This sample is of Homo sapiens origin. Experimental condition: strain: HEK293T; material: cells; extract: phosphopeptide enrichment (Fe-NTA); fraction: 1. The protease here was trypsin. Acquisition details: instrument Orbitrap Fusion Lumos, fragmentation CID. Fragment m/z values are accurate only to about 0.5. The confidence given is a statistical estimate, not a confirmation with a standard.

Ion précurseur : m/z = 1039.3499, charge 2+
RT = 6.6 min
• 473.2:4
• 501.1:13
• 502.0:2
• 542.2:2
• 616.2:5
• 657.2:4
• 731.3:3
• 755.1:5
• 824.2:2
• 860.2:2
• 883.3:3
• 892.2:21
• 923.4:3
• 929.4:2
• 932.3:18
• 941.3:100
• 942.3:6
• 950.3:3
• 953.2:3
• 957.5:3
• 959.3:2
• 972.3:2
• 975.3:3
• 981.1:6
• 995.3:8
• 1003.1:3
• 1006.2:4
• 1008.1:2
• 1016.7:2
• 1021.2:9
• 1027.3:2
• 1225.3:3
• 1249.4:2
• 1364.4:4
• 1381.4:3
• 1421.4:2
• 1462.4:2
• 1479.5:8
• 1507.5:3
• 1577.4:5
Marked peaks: y5 at 501.1 | y6 +D at 616.2 | y7 +D at 731.3 | y9 +S[Phospho]E at 1027.3 | b2 +[TMT6plex]-QD at 473.2 | b4 +S[Phospho]D at 755.1 | b9 at 1462.4 | b10 +D at 1577.4 | y9-H3PO4 at 929.4 | y11-H3PO4 at 1225.3 | y12-NH3 at 1421.4 | y13-H3PO4 at 1507.5 | b3-H3PO4 at 542.2 | b4-H3PO4 at 657.2 | b5-H3PO4 at 824.2 | b6-H3PO4 at 953.2 | b8-H3PO4 at 1249.4 | b9-H3PO4 at 1364.4 | b10-H3PO4 at 1479.5 | y5 13C at 502.0
Plausible peptides: {"[TMT6plex]-QDS[Phospho]DS[Phospho]ES[Phospho]EDDGPTAR": 0.98}
PTMs: a TMT 6/10/11-plex tag on the N-terminus, phosphorylation on S3, phosphorylation on S5 and phosphorylation on S7
Elemental formula: C68[13C]4H116N20[15N]O44P3
Precursor mass error: +2.4 ppm
Cleavages seen: 6 of 14
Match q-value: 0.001
From protein: Protein SDA1 homolog (SDAD1, Q9NVU7)
Measured neutral mass: 2076.685 Da